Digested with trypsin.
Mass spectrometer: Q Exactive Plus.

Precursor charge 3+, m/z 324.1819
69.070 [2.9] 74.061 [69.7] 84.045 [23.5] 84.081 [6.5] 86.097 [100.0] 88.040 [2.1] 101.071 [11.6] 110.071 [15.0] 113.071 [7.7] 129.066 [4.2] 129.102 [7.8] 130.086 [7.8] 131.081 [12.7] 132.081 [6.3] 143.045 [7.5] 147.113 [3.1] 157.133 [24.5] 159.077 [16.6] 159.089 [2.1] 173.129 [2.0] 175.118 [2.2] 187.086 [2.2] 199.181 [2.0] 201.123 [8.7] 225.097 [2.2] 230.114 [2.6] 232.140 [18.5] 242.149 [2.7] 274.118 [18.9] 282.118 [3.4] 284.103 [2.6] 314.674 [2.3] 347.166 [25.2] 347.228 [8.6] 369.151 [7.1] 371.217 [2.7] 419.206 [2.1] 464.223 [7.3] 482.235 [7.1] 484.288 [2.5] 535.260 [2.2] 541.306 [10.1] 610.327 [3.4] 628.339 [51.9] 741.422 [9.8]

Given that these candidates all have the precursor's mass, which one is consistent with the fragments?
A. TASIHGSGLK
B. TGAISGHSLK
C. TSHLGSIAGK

(B)
How many b and y ions match? 2 for A, 11 for B and 2 for C.

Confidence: 99%
Peak identities:
86.097: imm. L/I
74.061: y1^2
628.339: y6
347.166: b8-18^2
159.077: b2
110.071: imm. H
131.081: a2
101.071: GA-28 internal
541.306: y5
741.422: y7
201.123: IS internal
347.228: y3
129.102: y1-18
130.086: y1-17
369.151: SGHS internal
84.081: imm. K-17
129.066: GA internal
610.327: y6-18
282.118: SGH internal
147.113: y1
371.217: y7^2
242.149: GAI internal
230.114: b3
484.288: y4
314.674: y6^2
225.097: HS internal
173.129: IS-28 internal